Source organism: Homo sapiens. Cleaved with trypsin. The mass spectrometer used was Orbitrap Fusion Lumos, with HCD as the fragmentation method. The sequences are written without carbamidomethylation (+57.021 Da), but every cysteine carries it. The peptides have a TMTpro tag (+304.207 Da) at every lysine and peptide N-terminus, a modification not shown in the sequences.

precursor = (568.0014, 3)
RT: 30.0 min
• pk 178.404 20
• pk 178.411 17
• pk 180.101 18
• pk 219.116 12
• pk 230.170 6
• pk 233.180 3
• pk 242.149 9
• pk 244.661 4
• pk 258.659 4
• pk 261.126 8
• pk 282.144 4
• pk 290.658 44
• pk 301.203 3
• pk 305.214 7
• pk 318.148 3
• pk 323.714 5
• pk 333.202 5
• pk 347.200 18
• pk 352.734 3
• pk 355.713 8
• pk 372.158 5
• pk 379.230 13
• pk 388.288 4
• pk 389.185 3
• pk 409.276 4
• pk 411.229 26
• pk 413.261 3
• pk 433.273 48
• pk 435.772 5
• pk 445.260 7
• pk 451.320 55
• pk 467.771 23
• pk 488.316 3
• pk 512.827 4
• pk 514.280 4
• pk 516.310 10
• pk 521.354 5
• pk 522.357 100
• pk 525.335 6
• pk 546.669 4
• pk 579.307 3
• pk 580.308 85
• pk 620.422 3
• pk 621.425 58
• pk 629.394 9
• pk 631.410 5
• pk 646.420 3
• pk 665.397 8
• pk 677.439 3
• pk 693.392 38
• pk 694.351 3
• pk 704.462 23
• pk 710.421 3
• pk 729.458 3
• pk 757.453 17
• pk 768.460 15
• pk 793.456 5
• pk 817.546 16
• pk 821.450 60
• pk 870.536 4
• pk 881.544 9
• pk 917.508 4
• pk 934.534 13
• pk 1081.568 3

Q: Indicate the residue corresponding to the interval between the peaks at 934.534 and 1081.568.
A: They sit 147.034 apart, and that matches methionine (M) with oxidation (residue mass 147.035).

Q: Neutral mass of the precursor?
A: That works out to 1700.982 Da: (m/z − 1.00728) × 3.

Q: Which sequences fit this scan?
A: QM[+15.9949]LQLM[+15.9949]VAK (confident)

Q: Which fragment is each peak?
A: {"y1 +K": 451.320, "y2 +A": 522.357, "y3 +V": 621.425, "y4 +M[+15.9949]": 768.460, "y5 +L": 881.544, "b1 +Q": 433.273, "b2 +M[+15.9949]": 580.308, "b3 +L": 693.392, "b4 +Q": 821.450, "b5 +L": 934.534, "b6 +M[+15.9949]": 1081.568, "y4-CH4SO": 704.462, "y5-CH4SO": 817.546, "b2-CH4SO": 516.310, "b3-CH4SO": 629.394, "b4-CH4SO": 757.453, "b5-CH4SO": 870.536, "b5-NH3": 917.508, "a3": 665.397, "a4": 793.456, "precursor-CH4SO+++": 546.669, "internal LQ": 242.149, "internal M[+15.9949]L": 261.126, "internal M[+15.9949]VA": 318.148, "internal M[+15.9949]LQ": 389.185, "tag ion": 305.214}

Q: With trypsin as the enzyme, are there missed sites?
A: Missed sites: 0.

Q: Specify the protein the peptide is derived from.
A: Suppressor of IKBKE 1 (SIKE1, Q9BRV8), residues 111 to 119.